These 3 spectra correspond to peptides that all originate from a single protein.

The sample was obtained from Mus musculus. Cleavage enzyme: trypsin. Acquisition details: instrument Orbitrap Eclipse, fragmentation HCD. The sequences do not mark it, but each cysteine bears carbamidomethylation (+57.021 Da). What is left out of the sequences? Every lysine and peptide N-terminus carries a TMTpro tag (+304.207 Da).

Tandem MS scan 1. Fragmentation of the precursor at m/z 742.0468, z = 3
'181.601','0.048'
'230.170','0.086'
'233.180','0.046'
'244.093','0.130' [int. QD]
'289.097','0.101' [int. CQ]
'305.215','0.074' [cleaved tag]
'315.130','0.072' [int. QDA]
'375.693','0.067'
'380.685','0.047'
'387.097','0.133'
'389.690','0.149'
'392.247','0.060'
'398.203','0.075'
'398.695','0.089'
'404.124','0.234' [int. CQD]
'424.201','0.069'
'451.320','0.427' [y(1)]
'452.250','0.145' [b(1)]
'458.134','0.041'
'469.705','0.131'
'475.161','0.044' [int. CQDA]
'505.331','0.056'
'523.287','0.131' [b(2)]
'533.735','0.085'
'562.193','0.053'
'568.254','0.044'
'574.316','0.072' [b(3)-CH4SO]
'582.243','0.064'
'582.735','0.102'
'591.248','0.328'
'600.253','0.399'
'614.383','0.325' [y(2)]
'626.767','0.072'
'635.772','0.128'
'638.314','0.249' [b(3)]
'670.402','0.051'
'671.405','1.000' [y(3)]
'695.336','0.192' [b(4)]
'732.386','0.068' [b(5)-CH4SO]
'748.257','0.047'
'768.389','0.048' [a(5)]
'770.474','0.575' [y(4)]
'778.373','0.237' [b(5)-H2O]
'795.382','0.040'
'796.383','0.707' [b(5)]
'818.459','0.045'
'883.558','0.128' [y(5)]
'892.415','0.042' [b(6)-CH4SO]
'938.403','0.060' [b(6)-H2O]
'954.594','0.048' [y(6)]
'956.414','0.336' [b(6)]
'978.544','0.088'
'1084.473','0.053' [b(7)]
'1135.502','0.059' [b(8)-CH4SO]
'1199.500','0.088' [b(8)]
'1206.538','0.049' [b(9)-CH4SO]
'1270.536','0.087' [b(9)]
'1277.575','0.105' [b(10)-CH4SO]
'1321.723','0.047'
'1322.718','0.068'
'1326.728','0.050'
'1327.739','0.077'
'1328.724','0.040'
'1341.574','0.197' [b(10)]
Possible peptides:
1. M(+15.99)ADGTCQDAAIVGYK, firm, 99%

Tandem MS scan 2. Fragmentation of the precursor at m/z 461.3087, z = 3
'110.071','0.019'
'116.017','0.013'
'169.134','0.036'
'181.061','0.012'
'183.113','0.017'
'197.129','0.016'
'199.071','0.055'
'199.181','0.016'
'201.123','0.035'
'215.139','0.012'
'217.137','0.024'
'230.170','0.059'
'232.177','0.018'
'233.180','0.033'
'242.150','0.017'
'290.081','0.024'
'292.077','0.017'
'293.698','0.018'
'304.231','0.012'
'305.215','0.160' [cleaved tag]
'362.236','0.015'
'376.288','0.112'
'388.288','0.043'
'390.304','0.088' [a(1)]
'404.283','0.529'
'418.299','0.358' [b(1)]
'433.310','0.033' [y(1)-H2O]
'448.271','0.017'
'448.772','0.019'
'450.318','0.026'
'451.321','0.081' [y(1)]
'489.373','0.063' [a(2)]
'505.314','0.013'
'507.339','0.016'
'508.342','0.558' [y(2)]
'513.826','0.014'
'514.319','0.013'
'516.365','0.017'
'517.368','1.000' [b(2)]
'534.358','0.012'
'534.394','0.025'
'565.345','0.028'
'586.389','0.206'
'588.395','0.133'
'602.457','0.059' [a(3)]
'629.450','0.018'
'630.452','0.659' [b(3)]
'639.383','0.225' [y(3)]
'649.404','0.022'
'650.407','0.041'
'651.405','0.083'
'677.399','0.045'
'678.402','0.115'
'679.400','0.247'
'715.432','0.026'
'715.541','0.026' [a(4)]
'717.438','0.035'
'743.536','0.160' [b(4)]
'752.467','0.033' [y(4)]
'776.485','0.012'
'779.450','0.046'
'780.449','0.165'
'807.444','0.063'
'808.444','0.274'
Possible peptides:
1. LVLLMGK, firm, 99%

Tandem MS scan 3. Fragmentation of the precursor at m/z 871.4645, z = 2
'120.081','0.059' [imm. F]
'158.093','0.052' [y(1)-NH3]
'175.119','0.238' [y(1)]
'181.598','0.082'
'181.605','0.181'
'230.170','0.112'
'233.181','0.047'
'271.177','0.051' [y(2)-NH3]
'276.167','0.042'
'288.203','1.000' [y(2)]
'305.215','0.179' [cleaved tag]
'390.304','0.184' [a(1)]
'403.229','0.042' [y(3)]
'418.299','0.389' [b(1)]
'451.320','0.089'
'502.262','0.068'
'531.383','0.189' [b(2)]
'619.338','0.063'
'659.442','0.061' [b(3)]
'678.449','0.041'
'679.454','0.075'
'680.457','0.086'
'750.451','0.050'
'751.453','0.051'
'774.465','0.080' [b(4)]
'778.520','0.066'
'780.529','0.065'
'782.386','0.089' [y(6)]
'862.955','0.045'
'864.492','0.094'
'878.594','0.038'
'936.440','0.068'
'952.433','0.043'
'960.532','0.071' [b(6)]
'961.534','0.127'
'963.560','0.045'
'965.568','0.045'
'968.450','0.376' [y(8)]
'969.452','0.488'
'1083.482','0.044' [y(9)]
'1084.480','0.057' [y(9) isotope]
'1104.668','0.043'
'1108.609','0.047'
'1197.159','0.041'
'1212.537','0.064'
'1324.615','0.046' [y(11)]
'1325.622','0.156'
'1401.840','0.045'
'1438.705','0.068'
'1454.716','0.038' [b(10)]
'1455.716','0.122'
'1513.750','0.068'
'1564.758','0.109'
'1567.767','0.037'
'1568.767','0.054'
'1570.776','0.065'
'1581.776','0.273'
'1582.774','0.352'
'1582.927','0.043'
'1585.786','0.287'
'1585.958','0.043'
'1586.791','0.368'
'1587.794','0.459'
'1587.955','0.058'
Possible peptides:
1. LLQDGEFTMDLR, firm, 99%

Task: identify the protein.
Profilin-1 (Pfn1, P62962).

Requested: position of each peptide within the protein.
MADGTCQDAAIVGYK (12-26), LLQDGEFTMDLR (78-89), LVLLMGK (110-116).

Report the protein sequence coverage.
They cover 24% of the protein, 34 of its 140 residues.